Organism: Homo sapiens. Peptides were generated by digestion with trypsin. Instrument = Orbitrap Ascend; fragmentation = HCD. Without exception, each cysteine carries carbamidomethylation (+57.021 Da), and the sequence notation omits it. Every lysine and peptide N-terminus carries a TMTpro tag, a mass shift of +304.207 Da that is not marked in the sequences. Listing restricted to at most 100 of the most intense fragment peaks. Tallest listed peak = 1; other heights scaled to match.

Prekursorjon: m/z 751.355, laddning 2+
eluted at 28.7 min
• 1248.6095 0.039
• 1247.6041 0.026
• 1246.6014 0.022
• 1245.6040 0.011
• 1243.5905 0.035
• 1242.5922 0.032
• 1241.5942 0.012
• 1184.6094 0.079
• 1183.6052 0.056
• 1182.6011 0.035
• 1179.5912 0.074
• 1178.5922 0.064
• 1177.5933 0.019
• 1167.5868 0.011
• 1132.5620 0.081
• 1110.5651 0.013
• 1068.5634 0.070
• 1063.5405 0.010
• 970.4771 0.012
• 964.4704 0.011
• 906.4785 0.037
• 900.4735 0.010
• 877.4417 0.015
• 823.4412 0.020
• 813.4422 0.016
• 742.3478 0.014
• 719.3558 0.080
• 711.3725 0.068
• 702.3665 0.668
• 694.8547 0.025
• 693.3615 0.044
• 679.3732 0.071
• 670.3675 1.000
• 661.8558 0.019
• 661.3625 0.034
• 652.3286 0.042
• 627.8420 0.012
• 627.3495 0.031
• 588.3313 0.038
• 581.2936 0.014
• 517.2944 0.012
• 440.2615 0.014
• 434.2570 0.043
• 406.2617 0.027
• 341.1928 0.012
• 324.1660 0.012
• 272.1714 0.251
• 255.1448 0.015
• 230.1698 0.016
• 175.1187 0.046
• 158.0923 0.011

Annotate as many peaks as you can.
175.1187 (y1) | 272.1714 (y2) | 434.2570 (b1) | 581.2936 (b2) | 652.3286 (b3) | 877.4417 (b5) | 964.4704 (b6) | 1063.5405 (b7) | 158.0923 (y1-NH3) | 255.1448 (y2-NH3) | 341.1928 (y3-H3PO4) | 440.2615 (y4-H3PO4) | 823.4412 (y8-H3PO4) | 970.4771 (y9-H3PO4) | 517.2944 (b2-CH4SO) | 588.3313 (b3-CH4SO) | 813.4422 (b5-CH4SO) | 900.4735 (b6-CH4SO) | 1132.5620 (b8-H3PO4) | 406.2617 (a1) | 702.3665 (p-H3PO4(2+)) | 719.3558 (p-CH4SO(2+)) | 742.3478 (p-H2O(2+))

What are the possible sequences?
EM(ox)APQSVS(ph)PR - high, 99%

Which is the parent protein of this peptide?
Prospero homeobox protein 1 (PROX1, Q92786), residues 192 to 201.

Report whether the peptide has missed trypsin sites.
It has none.

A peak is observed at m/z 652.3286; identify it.
m/z 652.3286 is assigned as b3, that is, the first 3 residues (EMA), charge 1+.

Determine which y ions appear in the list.
y1 and y2.